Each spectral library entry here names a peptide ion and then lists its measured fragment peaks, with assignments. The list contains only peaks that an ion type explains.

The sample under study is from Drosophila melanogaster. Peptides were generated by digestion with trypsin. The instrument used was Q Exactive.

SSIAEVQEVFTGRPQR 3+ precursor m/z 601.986
[102.055, 758] imm E
[120.081, 981] imm F
[147.076, 931] a(2)
[175.071, 1081] b(2)
[175.119, 1203] y(1)
[270.144, 2667] b(3)-H2O
[288.155, 737] b(3)
[400.229, 1039] y(3)
[723.379, 5287] y(12)(2+)
[758.895, 10000] y(13)(2+)
[815.437, 1541] y(14)(2+)
[960.535, 2358] y(8)
[1217.640, 6126] y(10)
[1316.705, 8904] y(11)
[1428.718, 1811] y(12)-NH3
Probability correct: 99%

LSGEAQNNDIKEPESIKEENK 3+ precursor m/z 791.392
[101.071, 652] imm Q
[129.103, 3041] y(1)-H2O
[147.113, 1027] y(1)
[173.129, 2920] a(2)
[187.071, 963] int(GE)
[201.086, 526] int(EA)
[201.123, 2565] b(2)
[240.134, 882] b(3)-H2O
[258.145, 660] b(3)
[261.155, 1175] y(2)
[274.105, 842] int(SGE)
[387.184, 617] b(4)
[893.937, 1197] y(15)(2+)
[929.403, 727] b(9)
[1073.546, 3856] y(9)
[1086.518, 4489] y(19)(2+)
[1202.579, 604] y(10)
[1897.911, 1549] y(16)-NH3
[2259.058, 10000] y(20)
Probability correct: 99%

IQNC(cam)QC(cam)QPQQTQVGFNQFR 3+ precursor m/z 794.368
[101.071, 1218] imm Q
[175.119, 941] y(1)
[212.102, 664] int(QT-H2O)
[226.118, 1796] int(QP)
[230.114, 1598] int(QT)
[242.151, 653] b(2)
[289.097, 1240] int(C(cam)Q)
[354.178, 2433] int(QPQ)
[564.286, 1040] y(4)
[583.279, 499] int(PQQTQ)
[644.281, 507] b(5)
[711.364, 794] y(5)
[768.376, 10000] y(6)
[867.438, 4840] y(7)
[915.334, 1386] b(7)-NH3
[932.366, 1184] b(7)
[995.498, 1825] y(8)
[1096.548, 2319] y(9)
[1207.592, 717] y(10)-NH3
[1224.602, 2121] y(10)
Probability correct: 99%

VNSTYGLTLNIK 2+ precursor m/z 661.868
[130.086, 489] y(1)-NH3
[136.076, 2286] imm Y
[147.113, 1419] y(1)
[197.092, 2087] b(2)-NH3
[202.083, 1146] int(NS)
[214.119, 5154] b(2)
[228.135, 814] int(LN)
[283.141, 785] b(3)-H2O
[329.182, 554] int(TLN)
[374.241, 2268] y(3)
[384.188, 1175] b(4)-H2O
[487.325, 1103] y(4)
[588.371, 849] y(5)
[603.829, 847] y(11)-NH3(2+)
[701.454, 981] y(6)
[758.479, 10000] y(7)
[921.537, 6106] y(8)
[1022.584, 1917] y(9)
[1109.609, 3215] y(10)
Probability correct: 99%

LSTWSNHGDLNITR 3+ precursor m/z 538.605
[110.071, 3487] imm H
[159.091, 4386] imm W
[173.128, 3476] a(2)
[175.119, 3725] y(1)
[201.124, 3462] b(2)
[463.246, 3279] y(8)(2+)
[563.782, 4941] y(10)(2+)
[616.378, 3592] y(5)
[750.862, 7037] y(13)(2+)
[788.425, 8312] y(7)
[925.480, 2578] y(8)
[1312.644, 6953] y(11)
[1396.656, 3106] y(12)-NH3
[1413.690, 10000] y(12)
[1482.698, 2830] y(13)-H2O
Probability correct: 99%